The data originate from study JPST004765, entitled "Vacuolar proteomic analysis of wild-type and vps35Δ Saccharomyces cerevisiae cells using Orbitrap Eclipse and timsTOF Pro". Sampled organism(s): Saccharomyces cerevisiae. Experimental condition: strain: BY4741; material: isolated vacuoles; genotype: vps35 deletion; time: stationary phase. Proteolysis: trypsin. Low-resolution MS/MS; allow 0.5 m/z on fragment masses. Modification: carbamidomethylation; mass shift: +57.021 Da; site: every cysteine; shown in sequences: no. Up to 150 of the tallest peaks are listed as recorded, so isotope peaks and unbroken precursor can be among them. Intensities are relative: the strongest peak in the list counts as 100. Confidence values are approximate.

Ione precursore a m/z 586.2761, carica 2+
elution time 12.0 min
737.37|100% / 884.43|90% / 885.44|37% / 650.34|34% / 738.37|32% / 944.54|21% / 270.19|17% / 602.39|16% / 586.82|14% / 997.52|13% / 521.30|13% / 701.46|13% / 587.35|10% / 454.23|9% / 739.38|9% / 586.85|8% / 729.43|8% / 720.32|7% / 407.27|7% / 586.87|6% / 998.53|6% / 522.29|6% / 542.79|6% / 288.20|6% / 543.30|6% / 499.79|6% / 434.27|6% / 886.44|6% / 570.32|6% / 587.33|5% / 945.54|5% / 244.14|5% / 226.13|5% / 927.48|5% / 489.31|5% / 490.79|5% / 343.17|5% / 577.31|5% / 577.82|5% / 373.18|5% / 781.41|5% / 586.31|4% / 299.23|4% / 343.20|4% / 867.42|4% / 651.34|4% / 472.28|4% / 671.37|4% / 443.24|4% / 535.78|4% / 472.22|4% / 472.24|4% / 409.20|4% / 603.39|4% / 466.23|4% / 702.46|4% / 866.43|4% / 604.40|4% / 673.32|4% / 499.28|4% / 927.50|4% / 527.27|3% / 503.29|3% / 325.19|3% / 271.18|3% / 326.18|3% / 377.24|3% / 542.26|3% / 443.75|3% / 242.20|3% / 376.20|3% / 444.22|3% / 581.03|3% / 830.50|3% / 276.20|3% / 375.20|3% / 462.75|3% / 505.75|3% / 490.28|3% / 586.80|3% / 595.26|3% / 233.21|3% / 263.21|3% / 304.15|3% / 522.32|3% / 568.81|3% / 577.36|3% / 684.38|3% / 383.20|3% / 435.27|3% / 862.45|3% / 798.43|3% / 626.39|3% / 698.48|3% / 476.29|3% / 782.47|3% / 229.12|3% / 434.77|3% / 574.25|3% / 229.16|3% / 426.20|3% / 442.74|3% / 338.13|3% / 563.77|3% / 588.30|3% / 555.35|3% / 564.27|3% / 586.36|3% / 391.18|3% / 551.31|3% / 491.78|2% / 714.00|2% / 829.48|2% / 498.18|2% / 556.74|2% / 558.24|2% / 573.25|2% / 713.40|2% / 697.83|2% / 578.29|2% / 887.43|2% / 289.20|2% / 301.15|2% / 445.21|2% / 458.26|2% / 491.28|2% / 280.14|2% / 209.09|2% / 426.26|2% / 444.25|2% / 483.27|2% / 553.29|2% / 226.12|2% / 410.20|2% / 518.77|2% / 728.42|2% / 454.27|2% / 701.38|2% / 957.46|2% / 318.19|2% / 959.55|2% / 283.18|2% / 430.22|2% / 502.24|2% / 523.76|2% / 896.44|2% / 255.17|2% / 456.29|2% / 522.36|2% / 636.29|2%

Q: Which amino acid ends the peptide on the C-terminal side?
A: K (lysine).

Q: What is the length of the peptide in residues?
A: 11 amino acid residues.

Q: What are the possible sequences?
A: SSLFSESGTEK (very high, 99%)

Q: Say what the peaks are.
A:
270.19 → b3-H2O
276.20 → y2
288.20 → b3
377.24 → y3
407.27 → a4
434.27 → y4
503.29 → y5-H2O
521.30 → y5
650.34 → y6
737.37 → y7
866.43 → y8-H2O
884.43 → y8
885.44 → y8 iso1
896.44 → b9
997.52 → y9
998.53 → y9 iso1

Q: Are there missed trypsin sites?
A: None were missed.

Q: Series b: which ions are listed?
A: b3 and b9.